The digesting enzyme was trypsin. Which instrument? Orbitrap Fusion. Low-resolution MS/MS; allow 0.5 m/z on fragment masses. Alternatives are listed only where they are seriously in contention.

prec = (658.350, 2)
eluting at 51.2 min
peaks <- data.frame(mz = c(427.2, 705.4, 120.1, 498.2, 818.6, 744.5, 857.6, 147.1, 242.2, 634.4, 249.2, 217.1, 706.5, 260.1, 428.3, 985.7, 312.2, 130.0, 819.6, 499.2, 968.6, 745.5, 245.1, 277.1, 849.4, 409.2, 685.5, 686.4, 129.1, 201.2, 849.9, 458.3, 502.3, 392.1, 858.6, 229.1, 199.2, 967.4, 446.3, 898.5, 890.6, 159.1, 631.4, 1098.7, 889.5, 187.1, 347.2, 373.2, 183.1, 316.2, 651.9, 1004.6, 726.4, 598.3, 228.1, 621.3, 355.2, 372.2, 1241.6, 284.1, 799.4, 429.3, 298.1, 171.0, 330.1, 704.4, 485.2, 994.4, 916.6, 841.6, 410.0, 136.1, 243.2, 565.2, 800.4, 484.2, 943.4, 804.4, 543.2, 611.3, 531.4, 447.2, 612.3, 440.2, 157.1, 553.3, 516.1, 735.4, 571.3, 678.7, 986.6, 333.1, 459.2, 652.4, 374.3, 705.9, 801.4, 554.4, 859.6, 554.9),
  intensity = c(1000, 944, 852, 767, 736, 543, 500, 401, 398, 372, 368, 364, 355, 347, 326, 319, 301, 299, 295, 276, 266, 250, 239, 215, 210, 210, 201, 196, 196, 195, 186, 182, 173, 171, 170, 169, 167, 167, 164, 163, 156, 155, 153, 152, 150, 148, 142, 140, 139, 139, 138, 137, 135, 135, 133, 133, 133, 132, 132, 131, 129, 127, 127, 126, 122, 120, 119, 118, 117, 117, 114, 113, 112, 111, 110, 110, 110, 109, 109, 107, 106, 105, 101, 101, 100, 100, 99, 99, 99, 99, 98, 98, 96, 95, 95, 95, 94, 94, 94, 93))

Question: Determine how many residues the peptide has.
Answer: It has 12 residues.

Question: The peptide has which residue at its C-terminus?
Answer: Lysine, K.

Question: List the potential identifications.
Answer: {"(pyro)-QAEDALANFILK": "very strong"}

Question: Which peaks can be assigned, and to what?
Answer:
120.1	imm F
147.1	y1
183.1	b2
242.2	y2-18
260.1	y2
284.1	a3
312.2	b3
373.2	y3
409.2	b4-18
427.2	b4
428.3	b4 isotope
498.2	b5
499.2	b5 isotope
502.3	y4-18
611.3	b6
634.4	y5
705.4	y6
818.6	y7
819.6	y7 isotope
889.5	y8
943.4	b9
1004.6	y9

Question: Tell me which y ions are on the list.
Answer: y1, y2, y3, y5, y6, y7, y8 and y9.

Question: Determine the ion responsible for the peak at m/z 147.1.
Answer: m/z: 147.1 | Ion: y1 | Description: the last residue (K), charge 1+

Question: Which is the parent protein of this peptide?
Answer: LPPG domain containing protein (Nmar_0626, A9A393), residues 304 to 315.